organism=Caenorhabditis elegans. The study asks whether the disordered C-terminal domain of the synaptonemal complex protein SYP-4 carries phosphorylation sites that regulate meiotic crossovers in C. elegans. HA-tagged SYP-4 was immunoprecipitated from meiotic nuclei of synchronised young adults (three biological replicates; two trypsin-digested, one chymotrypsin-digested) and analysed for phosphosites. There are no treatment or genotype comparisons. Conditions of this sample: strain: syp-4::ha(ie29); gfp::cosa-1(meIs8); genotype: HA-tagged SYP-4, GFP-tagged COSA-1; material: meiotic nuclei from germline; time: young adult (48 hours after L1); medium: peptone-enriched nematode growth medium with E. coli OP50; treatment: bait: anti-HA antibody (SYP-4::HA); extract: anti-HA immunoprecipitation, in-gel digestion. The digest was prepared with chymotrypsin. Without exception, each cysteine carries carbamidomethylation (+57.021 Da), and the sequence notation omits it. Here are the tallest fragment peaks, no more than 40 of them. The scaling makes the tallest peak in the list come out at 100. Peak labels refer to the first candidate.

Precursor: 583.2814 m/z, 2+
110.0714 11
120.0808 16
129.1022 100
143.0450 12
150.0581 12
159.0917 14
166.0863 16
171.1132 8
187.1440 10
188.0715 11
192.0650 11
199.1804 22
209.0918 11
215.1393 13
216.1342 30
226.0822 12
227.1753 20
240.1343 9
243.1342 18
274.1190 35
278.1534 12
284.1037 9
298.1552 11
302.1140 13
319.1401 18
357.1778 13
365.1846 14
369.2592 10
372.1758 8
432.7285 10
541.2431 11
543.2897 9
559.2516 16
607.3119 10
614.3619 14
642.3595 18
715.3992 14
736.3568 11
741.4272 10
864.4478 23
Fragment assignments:
y1	150.0581
y2	278.1534
y3	365.1846
y5	607.3119
y6	736.3568
y7	864.4478
y7++	432.7285
b2	302.1140
b4	559.2516
b2-H2O	284.1037
b4-H2O	541.2431
a2	274.1190
internal EIE	372.1758
immonium W	159.0917
Proposed peptide: DWKEIESKM
Posterior probability: 99%
Modifications: none
Chemical formula: C51H80N12O17S
Calculated mass: 1164.5485 Da
Mass error: -0.2 ppm
Specificity: one end was not made by the enzyme
Residues whose order the peaks leave open: D1-W2, I5-E6